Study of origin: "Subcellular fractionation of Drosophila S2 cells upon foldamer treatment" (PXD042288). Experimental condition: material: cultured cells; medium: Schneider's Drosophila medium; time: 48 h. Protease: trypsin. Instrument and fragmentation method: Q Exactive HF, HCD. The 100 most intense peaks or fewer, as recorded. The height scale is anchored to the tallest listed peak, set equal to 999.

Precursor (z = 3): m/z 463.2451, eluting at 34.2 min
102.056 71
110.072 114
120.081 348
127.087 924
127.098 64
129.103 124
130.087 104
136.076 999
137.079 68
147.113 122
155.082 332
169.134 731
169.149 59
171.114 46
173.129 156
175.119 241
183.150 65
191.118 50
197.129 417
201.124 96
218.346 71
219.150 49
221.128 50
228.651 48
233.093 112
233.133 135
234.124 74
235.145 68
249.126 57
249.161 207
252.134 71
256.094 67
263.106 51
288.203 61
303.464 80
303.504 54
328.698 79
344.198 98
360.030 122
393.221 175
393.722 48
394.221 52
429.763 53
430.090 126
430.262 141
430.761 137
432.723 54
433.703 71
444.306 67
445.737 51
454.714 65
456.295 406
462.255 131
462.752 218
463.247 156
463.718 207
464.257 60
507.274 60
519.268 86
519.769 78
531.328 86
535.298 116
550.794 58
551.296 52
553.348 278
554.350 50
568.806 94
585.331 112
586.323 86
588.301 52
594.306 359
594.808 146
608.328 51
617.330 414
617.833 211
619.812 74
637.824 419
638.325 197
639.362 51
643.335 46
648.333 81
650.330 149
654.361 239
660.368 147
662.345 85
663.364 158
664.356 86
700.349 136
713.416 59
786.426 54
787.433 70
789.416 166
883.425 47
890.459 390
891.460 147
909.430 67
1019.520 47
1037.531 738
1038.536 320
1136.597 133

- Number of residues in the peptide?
  Its length is 12 residues.

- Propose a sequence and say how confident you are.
  GPPVFTEEERVK
Est. probability: 99%
Next best: none in contention

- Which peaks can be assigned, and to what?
  a_2 127.087
y_8 1037.531
y_10 2+ 617.330
y_7 890.459
imm(F) 120.081
b_2 155.082
y_8 M+1 1038.536
y_10 2+ M+1 617.833
y_6 789.416
parent 3+ 463.247
y_7 M+1 891.460
y_5 660.368
y_9 1136.597
y_1-H2O 129.103
y_1 147.113
y_1-NH3 130.087
internal PVF 344.198
y_9 2+ 568.806
y_8 2+ 519.268
y_4 531.328
y_8 2+ M+1 519.769
b_3-H2O 234.124
b_3 252.134
imm(E) 102.056
y_7 2+ 445.737
y_10-H2O 2+ 608.328
y_8-H2O 1019.520
y_5-NH3 643.335

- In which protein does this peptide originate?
  ethanolamine-phosphate cytidylyltransferase (Pect, Q9VK25), residues 65 to 76.

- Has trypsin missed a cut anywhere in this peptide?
  After R10; 1 in total.

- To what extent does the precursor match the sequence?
  Calculated m/z: 463.2454; error: -0.6 ppm.